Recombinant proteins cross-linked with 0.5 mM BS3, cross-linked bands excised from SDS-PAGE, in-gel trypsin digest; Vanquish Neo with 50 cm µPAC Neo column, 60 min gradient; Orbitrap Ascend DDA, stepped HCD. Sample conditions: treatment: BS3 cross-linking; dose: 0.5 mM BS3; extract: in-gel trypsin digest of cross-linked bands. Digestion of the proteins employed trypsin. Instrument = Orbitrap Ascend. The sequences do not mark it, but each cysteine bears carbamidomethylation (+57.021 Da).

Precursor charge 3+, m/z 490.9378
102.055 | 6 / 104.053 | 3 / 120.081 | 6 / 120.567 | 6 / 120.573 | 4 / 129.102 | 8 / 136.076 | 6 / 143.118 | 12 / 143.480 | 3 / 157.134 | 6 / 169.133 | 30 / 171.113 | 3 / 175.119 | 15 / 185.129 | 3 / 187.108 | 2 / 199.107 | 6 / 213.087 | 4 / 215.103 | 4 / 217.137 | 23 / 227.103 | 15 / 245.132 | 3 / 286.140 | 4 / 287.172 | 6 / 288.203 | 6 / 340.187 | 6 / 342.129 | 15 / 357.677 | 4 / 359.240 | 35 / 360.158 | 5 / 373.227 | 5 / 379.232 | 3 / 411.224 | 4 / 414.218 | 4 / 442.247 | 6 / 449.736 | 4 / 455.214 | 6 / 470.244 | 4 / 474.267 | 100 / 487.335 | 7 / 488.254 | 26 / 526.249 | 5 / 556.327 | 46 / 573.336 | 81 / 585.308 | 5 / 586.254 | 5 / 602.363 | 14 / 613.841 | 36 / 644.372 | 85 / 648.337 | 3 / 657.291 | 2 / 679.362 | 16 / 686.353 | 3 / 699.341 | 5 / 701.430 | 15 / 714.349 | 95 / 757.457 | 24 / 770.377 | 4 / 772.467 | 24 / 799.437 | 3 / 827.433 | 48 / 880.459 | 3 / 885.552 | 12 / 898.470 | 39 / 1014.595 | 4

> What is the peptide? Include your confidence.
KLMDPELAVDALR
Match confidence: very strong

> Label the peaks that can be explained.
102.055 immonium E, 104.053 immonium M, 143.118 int(AV-CO), 157.134 int(LA-CO), 171.113 int(AV), 175.119 y1, 185.129 int(LA), 187.108 int(VD-CO), 199.107 int(PE-CO), 213.087 int(DP), 215.103 int(VD), 217.137 int(LM-CO), 227.103 int(PE), 245.132 int(LM), 286.140 int(AVD), 287.172 y5++, 288.203 y2, 340.187 int(PEL), 342.129 int(DPE), 357.677 b6++, 359.240 y3, 360.158 int(LMD), 373.227 b3, 379.232 y7++, 411.224 int(PELA), 414.218 b7++, 449.736 b8++, 455.214 int(DPEL), 470.244 b4-H2O, 474.267 y4, 488.254 b4, 573.336 y5, 585.308 b5, 644.372 y6, 686.353 a6, 714.349 b6, 757.457 y7, 799.437 a7, 827.433 b7, 880.459 b8-H2O, 898.470 b8

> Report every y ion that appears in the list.
y1, y2, y3, y4, y5, y6 and y7.